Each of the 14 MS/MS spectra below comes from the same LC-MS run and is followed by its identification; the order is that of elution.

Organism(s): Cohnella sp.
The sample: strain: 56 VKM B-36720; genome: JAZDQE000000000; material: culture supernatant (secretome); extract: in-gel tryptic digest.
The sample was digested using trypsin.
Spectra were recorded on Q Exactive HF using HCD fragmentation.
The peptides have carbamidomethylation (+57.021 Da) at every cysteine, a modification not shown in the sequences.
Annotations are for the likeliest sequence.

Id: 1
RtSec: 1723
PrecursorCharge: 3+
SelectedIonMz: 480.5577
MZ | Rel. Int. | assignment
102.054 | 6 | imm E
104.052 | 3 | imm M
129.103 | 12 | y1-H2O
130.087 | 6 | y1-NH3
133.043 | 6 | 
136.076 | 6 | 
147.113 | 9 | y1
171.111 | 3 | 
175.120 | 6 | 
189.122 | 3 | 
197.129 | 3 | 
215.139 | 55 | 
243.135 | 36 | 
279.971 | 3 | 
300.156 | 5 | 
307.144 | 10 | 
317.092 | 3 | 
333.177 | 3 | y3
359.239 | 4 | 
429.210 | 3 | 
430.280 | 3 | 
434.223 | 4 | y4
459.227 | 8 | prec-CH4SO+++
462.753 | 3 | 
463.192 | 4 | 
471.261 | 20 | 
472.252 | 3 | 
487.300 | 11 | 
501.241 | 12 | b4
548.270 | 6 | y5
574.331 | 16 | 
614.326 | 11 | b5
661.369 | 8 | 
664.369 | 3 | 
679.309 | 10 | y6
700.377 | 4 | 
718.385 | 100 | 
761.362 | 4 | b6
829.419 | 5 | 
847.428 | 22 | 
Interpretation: NRTELM[Oxidation]MNTGEK (fairly confident)
Modifications: oxidation on M6

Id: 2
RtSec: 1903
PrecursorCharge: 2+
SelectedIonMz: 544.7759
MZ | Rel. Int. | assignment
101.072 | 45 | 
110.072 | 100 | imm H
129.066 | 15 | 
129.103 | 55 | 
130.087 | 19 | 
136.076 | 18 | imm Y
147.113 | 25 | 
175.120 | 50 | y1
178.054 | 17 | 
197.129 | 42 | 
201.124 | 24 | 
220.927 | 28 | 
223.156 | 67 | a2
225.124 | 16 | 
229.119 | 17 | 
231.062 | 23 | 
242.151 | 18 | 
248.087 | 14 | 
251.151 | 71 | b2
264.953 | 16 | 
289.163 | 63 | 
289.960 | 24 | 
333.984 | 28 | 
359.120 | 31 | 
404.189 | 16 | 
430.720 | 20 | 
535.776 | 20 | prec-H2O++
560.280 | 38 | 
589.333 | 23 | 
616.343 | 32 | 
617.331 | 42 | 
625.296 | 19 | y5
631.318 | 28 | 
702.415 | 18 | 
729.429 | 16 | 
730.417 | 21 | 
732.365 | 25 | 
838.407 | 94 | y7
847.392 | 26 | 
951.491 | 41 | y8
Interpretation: HLNVTAYDR (fairly confident)
Modifications: none

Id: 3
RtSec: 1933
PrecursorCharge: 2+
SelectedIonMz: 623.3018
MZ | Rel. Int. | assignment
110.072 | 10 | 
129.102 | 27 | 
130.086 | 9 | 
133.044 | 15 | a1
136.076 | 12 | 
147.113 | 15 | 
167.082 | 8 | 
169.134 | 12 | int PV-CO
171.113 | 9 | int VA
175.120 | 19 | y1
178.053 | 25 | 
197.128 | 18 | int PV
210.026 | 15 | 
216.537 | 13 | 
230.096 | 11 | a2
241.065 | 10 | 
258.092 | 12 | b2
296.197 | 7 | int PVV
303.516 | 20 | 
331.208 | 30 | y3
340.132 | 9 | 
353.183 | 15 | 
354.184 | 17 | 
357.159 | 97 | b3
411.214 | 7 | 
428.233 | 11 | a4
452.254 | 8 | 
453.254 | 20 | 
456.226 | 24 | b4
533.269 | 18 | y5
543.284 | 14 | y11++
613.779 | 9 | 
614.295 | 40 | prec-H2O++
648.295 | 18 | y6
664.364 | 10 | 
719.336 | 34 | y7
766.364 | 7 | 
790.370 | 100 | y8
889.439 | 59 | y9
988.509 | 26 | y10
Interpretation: CPVVAADSDGVR (confident)
Modifications: only the fixed ones

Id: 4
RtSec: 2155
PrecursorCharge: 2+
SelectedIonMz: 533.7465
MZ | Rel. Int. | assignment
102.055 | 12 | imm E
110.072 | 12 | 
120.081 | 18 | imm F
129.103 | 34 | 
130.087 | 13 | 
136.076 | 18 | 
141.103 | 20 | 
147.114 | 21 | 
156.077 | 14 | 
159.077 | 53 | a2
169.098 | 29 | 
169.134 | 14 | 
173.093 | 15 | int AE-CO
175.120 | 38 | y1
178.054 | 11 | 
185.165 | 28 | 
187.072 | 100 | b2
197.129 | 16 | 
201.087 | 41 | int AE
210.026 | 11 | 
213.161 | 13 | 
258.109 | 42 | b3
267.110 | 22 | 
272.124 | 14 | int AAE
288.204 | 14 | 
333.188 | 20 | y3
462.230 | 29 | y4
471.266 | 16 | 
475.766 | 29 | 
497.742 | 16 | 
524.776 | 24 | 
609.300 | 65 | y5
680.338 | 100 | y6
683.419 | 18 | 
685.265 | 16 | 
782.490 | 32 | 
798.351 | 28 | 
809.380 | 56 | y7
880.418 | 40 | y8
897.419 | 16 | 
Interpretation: DAAEAFEASR (confident)
Modifications: none

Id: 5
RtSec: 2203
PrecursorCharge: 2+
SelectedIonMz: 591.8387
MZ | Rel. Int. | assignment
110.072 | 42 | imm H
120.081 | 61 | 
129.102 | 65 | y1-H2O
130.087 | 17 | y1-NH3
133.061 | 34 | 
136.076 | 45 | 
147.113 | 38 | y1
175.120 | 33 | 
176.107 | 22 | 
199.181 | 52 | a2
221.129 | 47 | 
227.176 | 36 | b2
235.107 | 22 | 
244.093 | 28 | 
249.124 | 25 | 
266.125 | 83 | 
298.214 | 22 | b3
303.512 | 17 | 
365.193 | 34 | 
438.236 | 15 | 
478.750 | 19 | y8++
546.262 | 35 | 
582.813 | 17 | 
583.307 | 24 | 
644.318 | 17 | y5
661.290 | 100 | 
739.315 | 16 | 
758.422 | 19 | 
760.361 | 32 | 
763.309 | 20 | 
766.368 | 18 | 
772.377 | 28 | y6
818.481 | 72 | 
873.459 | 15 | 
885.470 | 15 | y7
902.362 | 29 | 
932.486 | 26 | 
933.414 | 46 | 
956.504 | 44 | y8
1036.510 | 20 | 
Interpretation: LLAIQTHCVK (confident)
Modifications: only the fixed ones

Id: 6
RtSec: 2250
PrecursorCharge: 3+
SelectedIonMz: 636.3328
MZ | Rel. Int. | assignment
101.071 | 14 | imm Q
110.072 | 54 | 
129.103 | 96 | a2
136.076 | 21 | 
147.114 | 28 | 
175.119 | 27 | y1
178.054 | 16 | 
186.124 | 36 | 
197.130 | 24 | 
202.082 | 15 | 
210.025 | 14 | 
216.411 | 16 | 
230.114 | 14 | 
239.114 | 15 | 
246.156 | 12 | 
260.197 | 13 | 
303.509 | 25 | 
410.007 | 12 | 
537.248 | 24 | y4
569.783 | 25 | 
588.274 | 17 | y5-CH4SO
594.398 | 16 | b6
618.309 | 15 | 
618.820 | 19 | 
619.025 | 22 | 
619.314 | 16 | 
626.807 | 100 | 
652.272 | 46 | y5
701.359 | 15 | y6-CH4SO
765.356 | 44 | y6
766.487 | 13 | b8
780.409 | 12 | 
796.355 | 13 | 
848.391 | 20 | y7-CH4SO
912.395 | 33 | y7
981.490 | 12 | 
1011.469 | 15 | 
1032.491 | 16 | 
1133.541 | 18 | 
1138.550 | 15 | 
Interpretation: VGKPVITATQM[Oxidation]LDSM[Oxidation]QR (fairly confident)
Modifications: oxidation on M11 and oxidation on M15

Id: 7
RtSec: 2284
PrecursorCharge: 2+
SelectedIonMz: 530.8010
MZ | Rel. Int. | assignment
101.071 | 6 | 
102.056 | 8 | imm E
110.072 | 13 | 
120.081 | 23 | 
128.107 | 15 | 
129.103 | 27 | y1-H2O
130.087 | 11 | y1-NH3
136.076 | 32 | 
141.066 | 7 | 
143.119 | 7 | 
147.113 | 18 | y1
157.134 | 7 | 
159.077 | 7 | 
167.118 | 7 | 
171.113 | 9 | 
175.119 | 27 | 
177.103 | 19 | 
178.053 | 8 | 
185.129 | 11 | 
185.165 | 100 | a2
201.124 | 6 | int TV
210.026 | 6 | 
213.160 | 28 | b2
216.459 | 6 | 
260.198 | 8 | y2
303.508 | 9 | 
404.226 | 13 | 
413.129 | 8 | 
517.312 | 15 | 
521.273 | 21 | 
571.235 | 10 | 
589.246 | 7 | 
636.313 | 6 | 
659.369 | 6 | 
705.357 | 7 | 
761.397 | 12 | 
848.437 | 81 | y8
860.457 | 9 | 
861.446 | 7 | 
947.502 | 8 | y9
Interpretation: LVSGDETVLK (confident)
Modifications: none

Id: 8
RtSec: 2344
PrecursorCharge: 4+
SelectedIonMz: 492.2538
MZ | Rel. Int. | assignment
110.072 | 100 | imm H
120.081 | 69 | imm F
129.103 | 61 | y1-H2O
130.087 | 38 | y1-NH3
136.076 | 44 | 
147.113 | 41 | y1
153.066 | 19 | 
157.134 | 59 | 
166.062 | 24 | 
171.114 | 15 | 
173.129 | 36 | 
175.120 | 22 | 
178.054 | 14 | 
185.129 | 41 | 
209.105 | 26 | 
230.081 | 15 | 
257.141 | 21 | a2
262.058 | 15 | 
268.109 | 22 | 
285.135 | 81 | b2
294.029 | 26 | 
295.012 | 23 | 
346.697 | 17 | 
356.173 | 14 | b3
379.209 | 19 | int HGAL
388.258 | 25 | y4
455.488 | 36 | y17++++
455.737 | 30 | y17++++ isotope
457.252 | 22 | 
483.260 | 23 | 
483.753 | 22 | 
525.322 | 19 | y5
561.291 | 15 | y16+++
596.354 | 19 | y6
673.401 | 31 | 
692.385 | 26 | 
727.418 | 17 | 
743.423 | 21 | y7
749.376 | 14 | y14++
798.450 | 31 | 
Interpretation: FHALTSHDQSVFAHGALK (fairly confident)
Modifications: none

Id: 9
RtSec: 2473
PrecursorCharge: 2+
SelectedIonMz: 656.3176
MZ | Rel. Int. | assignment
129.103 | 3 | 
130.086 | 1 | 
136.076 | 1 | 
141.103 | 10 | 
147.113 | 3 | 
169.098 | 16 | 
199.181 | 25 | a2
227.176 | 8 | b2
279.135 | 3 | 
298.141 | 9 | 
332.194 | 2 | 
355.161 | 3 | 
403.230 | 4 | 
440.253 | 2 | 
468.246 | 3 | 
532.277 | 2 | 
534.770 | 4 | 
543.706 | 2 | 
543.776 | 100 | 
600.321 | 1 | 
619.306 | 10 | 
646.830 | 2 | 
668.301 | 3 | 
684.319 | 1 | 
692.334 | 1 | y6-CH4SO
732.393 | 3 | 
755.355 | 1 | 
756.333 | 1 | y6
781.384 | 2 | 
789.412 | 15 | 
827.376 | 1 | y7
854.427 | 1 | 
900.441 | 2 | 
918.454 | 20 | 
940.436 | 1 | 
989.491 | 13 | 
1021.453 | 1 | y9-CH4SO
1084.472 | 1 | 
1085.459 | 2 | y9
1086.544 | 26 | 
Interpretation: LIEEAGFETM[Oxidation]R (fairly confident)
Modifications: oxidation on M10

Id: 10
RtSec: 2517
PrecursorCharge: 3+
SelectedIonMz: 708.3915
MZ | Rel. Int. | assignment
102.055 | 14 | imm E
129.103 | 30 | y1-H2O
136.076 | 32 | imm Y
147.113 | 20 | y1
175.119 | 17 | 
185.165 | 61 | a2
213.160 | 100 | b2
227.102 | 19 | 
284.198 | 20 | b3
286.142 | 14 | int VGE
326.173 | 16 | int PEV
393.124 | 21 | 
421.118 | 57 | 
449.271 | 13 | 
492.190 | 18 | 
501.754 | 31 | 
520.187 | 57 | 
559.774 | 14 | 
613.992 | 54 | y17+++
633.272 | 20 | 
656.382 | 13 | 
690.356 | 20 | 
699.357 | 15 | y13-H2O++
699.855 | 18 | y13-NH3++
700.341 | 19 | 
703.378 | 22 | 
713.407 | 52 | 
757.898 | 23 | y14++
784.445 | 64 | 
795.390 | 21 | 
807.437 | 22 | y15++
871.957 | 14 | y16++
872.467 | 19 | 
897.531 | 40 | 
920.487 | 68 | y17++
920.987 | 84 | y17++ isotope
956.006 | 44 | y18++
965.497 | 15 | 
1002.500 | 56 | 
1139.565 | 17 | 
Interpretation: VLAPEVVGEEHYAVAQGVKK (fairly confident)
Modifications: none

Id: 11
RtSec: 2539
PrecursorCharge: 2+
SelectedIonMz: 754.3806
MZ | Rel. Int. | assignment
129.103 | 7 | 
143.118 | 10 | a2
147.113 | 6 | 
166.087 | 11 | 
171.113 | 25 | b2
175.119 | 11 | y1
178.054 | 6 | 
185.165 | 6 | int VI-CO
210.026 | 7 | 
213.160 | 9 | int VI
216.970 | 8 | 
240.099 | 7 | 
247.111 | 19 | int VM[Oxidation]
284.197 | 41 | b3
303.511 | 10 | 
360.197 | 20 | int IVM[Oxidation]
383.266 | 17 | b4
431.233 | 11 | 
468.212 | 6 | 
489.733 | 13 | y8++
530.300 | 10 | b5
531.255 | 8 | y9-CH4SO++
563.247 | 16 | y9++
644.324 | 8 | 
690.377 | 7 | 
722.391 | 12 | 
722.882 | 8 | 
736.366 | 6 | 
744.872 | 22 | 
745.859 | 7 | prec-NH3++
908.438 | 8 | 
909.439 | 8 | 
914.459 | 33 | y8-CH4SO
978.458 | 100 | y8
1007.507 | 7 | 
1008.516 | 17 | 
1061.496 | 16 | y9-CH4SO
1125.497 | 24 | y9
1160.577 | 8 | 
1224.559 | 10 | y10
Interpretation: AVIVM[Oxidation]PETM[Oxidation]SLER (fairly confident)
Modifications: oxidation on M5 and oxidation on M9

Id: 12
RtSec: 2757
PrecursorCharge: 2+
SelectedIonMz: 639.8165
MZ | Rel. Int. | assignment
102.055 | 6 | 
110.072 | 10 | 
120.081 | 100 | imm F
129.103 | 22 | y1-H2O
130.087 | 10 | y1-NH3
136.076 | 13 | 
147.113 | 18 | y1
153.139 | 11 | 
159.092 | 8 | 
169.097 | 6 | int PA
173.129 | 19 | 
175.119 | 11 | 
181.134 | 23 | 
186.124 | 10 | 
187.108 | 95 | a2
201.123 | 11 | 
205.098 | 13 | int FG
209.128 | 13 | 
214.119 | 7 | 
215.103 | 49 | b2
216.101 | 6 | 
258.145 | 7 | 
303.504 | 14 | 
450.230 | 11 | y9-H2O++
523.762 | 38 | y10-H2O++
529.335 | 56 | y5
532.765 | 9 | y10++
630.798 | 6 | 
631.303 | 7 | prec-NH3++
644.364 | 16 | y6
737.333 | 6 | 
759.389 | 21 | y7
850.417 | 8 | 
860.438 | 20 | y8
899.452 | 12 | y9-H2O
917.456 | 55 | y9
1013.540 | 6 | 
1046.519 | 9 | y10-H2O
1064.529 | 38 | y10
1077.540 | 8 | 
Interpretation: DVFGTDDPATIK (confident)
Modifications: none

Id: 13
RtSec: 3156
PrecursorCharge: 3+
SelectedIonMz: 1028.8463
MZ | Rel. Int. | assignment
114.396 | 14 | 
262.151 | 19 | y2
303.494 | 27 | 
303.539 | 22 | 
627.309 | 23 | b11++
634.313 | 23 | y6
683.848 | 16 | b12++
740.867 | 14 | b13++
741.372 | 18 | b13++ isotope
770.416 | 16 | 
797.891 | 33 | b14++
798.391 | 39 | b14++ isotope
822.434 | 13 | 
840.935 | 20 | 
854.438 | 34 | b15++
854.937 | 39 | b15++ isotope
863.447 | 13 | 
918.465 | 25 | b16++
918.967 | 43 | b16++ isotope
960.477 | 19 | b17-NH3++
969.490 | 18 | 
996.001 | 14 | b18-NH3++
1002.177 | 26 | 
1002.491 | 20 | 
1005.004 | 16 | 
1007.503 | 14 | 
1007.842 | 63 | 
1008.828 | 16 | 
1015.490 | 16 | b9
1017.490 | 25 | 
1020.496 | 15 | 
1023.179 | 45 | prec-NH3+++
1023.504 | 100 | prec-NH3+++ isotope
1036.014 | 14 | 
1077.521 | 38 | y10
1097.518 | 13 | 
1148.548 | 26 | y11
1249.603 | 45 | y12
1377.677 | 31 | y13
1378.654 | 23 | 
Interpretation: M[Oxidation]GAVQNRLEHTINNLQTASENLTAAESR (fairly confident)
Modifications: oxidation on M1

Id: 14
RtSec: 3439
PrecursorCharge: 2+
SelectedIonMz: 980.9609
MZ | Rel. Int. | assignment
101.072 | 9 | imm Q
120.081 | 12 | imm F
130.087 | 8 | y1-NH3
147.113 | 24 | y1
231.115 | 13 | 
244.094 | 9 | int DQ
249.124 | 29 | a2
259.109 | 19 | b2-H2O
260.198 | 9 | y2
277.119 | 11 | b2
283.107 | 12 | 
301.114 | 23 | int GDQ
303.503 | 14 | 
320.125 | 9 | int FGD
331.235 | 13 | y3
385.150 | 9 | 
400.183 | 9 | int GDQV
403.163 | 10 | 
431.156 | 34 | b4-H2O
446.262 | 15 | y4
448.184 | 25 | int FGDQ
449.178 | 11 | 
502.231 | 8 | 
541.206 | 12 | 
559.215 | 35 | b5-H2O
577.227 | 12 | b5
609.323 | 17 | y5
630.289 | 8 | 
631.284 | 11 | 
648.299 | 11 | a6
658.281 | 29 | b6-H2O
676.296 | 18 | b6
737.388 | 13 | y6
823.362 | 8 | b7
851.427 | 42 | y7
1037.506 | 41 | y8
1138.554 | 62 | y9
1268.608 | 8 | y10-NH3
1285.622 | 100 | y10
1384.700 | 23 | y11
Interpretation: EFGDQVFTWNQYDAIK (confident)
Modifications: none